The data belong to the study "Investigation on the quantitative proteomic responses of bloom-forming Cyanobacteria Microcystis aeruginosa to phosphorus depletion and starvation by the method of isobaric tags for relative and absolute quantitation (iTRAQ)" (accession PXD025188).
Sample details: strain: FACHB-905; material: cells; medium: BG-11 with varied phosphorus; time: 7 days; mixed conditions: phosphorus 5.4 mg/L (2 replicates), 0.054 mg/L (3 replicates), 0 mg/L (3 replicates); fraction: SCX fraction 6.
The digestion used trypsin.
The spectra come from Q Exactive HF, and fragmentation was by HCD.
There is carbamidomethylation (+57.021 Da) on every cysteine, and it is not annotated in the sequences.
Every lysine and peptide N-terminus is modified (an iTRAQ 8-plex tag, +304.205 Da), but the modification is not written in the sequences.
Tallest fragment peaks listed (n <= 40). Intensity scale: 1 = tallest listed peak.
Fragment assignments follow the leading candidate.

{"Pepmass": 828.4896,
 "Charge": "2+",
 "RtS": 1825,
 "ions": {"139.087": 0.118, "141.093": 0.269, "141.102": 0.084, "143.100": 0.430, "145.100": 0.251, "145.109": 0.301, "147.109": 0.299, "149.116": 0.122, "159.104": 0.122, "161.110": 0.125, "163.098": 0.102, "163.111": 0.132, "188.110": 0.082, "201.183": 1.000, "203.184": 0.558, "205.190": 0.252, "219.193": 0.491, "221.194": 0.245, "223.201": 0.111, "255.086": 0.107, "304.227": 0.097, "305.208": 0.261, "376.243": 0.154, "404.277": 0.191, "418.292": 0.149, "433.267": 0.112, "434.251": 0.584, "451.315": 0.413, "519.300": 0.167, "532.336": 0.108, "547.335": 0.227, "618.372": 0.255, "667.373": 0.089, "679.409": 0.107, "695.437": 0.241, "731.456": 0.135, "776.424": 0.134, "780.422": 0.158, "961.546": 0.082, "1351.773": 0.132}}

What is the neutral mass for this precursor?
Subtract 1.00728 from the m/z and multiply the result by 2: 1654.965 Da.

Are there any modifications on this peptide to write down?
Negative.

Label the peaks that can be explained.
451.315,y1
695.437,y3
434.251,b1
547.335,b2
618.372,b3
731.456,b4
961.546,b6
305.208,intact tag

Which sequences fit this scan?
  EIALTEPFK, probability 98%

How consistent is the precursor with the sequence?
The calculated m/z equals 828.4950; accordingly, the error equals -6.6 ppm.

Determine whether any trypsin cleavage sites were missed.
It has none.